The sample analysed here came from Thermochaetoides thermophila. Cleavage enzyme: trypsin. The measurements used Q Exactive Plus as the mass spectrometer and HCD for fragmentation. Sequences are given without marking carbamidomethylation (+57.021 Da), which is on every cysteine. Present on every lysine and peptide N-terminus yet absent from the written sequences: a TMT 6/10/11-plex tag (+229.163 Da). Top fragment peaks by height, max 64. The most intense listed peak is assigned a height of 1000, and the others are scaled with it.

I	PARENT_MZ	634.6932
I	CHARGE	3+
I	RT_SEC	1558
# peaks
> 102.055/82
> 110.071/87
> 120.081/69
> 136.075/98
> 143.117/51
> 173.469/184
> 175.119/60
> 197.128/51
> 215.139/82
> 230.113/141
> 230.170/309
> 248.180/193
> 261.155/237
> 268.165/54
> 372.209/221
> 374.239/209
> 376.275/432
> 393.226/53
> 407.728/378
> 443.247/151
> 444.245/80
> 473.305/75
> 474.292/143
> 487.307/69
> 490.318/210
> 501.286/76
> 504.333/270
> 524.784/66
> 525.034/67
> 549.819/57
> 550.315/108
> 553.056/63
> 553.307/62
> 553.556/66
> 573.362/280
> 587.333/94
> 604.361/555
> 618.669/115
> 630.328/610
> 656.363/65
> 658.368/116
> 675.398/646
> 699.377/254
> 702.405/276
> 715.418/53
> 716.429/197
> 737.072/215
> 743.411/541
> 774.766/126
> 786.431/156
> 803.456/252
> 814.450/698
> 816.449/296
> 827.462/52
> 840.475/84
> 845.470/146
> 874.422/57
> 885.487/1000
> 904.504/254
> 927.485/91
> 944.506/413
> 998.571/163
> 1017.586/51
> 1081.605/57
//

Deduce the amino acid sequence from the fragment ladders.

For precursor m/z 634.6932 and charge 3+: neutral mass 1901.058 Da.

y series read C-terminus first; origin at water plus a proton (19.018):
y1 376.275: +357.257 = K(+229.16)
y2 490.318: +114.043 = N
y3 604.361: +114.043 = N
y4 675.398: +71.037 = A
y5 803.456: +128.058 = Q
y6 904.504: +101.048 = T
y7 1017.586: +113.082 = L/I
From: last y ion; to: whole peptide (MH+); difference: 884.48 = an unassigned stretch

Reading from the N-terminal end, the b series starts at a proton (1.007):
b(n) 501.286: +500.279 = possibly D + R, after taking off the terminal +229.16 (order not shown)
b(n) 630.328: +129.042 = E
b(n) 743.411: +113.083 = L/I
b(n) 814.450: +71.039 = A
b(n) 885.487: +71.037 = A
b(n) 998.571: +113.084 = L/I

That gives {500.279}ELAALTQANNK; these steps do not settle the rest. L stands for leucine or isoleucine, which have the same mass.

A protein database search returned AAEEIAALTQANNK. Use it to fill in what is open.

500.279 = (+229.16)-AAE (calculated 500.280)
The whole peptide comes to 1901.062 Da, against 1901.058 measured.

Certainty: almost certain, 99%
Peaks accounted for:
- 102.055: immonium E
- 197.128: int. LT-H2O
- 215.139: int. LT
- 230.113: int. TQ
- 230.170: intact tag
- 376.275: y1
- 444.245: y6-NH3²⁺
- 490.318: y2
- 501.286: b3
- 587.333: y3-NH3
- 604.361: y3
- 630.328: b4
- 658.368: y4-NH3
- 675.398: y4
- 715.418: a5
- 743.411: b5
- 786.431: y5-NH3
- 803.456: y5
- 814.450: b6
- 885.487: b7
- 904.504: y6
- 998.571: b8
- 1017.586: y7
- 1081.605: b9-H2O